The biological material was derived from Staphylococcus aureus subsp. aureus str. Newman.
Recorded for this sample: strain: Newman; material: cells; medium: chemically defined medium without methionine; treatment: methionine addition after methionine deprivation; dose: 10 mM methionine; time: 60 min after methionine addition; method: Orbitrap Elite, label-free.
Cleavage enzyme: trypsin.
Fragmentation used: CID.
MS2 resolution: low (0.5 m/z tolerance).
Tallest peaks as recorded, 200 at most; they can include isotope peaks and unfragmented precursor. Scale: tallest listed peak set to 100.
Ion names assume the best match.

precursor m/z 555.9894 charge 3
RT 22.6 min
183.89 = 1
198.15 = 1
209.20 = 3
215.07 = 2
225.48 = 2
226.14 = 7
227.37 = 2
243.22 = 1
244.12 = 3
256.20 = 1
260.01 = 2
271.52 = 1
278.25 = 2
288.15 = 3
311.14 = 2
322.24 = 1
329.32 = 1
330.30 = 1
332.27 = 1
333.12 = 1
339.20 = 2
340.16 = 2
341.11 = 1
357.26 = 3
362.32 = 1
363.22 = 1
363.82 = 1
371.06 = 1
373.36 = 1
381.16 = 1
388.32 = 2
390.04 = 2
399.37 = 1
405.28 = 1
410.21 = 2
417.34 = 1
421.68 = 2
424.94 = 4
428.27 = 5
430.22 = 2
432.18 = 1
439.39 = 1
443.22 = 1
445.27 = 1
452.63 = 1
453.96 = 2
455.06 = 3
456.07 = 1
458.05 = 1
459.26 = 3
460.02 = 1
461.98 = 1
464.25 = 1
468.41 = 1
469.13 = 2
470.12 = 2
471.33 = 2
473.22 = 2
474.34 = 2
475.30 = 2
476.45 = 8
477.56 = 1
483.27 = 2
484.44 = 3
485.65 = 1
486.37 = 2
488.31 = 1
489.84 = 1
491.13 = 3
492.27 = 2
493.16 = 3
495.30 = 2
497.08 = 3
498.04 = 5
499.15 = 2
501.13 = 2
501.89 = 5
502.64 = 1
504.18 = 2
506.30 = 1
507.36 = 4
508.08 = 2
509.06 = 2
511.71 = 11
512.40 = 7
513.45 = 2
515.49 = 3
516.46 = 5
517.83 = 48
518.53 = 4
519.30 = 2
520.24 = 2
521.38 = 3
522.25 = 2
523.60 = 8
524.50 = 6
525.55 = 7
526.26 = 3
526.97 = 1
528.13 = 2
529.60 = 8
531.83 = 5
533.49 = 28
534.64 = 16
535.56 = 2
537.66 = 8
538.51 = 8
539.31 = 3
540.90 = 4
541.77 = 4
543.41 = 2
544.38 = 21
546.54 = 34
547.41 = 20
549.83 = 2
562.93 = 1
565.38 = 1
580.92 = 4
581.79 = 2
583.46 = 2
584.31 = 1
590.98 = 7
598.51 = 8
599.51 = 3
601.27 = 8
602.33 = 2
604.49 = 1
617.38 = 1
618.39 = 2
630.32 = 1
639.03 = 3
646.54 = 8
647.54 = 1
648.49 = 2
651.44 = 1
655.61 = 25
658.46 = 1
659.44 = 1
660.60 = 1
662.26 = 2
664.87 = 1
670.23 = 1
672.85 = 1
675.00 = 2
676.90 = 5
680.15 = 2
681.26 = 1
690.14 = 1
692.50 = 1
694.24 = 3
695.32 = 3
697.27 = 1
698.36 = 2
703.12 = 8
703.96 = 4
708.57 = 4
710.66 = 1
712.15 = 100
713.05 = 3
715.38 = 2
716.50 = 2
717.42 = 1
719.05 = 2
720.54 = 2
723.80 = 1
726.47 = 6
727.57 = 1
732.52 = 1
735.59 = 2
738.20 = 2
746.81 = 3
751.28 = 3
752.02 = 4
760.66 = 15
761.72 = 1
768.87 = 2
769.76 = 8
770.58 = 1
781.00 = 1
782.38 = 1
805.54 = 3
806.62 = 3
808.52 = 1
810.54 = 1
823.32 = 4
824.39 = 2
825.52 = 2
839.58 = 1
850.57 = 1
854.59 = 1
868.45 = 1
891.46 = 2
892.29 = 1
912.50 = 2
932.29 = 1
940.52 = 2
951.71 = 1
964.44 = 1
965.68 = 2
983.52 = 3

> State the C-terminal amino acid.
The residue is lysine (K).

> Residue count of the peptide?
14 residues in total.

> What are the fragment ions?
712.15 [y12++] | 517.83 [y13+++] | 533.49 [y9++] | 655.61 [y11++] | 760.66 [b13++] | 703.12 [y12-H2O++] | 646.54 [y11-H2O++] | 476.45 [y8++] | 598.51 [y5] | 601.27 [b5] | 726.47 [y6] | 357.26 [b3] | 244.12 [b2] | 599.51 [y5 M+1] | 715.38 [b6] | 602.33 [b5 M+1] | 727.57 [y6 M+1]

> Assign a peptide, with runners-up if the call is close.
DKLEDNPKKPQLIK
How sure: firm, 99%
Alternative assignments: none close

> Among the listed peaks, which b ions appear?
b2, b3, b5, b6 and b13.